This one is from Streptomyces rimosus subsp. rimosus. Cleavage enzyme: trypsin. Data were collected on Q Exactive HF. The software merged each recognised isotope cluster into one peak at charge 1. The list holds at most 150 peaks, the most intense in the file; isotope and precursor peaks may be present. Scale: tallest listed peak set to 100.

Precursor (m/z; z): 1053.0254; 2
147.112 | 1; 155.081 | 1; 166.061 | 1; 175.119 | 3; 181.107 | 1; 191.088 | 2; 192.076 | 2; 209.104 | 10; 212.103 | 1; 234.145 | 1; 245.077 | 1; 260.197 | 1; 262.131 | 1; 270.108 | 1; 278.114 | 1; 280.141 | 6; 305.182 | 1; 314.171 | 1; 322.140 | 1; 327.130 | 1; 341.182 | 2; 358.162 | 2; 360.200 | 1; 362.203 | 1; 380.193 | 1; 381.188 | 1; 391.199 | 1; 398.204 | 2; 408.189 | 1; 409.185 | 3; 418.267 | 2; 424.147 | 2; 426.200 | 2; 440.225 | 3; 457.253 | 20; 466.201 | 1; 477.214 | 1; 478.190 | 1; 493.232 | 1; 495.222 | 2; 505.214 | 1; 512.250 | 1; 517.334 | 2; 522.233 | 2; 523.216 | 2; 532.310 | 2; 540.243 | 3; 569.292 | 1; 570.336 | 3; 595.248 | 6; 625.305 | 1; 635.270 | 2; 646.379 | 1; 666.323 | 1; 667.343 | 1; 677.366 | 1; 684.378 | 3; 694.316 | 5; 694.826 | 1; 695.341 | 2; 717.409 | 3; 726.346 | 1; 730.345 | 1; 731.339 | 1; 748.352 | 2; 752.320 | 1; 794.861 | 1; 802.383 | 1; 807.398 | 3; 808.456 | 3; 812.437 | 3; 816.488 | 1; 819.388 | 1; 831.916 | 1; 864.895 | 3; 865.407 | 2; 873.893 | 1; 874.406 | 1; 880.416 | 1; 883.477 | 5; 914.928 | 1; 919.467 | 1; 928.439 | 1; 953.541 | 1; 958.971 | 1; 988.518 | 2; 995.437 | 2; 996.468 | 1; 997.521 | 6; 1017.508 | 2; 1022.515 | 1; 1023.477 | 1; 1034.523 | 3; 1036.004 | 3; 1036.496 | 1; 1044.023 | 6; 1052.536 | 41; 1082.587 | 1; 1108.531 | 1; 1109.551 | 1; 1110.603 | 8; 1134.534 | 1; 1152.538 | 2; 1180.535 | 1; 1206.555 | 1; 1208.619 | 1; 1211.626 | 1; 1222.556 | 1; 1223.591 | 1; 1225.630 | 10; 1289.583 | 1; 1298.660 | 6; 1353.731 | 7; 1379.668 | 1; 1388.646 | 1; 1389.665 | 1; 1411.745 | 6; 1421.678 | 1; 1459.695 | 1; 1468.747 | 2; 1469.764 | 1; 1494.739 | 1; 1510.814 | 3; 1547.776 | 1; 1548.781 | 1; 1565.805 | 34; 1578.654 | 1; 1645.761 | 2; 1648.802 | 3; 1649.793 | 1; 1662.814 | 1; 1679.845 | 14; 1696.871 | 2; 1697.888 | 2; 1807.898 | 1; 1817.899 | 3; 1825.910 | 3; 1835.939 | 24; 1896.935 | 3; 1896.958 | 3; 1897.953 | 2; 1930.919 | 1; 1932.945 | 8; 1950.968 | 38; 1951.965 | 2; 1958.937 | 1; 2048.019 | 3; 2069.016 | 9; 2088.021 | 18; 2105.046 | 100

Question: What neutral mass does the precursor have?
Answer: Evaluating 2 × (m/z − 1.00728) gives 2104.036 Da.

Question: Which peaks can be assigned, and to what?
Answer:
147.11,y1+ +K
260.20,y2+ +L
517.33,y5+ +GTV
646.38,y6+ +E
717.41,y7+ +A
816.49,y8+ +V
953.54,y9+ +H
1082.59,y10+ +E
1211.63,y11+ +E
1298.66,y12+ +S
1411.75,y13+ +I
1510.81,y14+ +V
1696.87,y16+ +GE
1825.91,y17+ +E
1896.96,y18+ +A
1017.51,y19++ +H
209.10,b2+ +AH
280.14,b3+ +A
409.19,b4+ +E
466.20,b5+ +G
595.25,b6+ +E
694.32,b7+ +V
807.40,b8+ +I
1023.48,b10+ +SE
512.25,b10++
1289.58,b12+ +EH
1388.65,b13+ +V
1459.70,b14+ +A
730.35,b14++
794.86,b15++ +E
1645.76,b16+ +G
873.89,b17++ +T
1958.94,b19+ +VL
1679.85,y16-NH3+
1807.90,y17-H2O+
262.13,b3-H2O+
864.90,b17-H2O++
181.11,a2+
381.19,a4+
666.32,a7+
1044.02,precursor-H2O++
2105.05,precursor+
495.22,EEHV internal
1697.89,y16+ M+1
1897.95,y18+ M+1

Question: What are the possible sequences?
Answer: AHAEGEVISEEHVAEGTVLK (0.99)

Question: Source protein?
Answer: GTPase HflX (hflX, A0ABY3YWY9), residues 458 to 477.

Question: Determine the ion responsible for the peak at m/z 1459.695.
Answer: m/z 1459.695 represents b14+, namely the first 14 residues (AHAEGEVISEEHVA), charge 1+.

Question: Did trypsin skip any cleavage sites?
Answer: No.

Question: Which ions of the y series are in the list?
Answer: y1, y2, y5, y6, y7, y8, y9, y10, y11, y12, y13, y14, y16, y17, y18 and y19.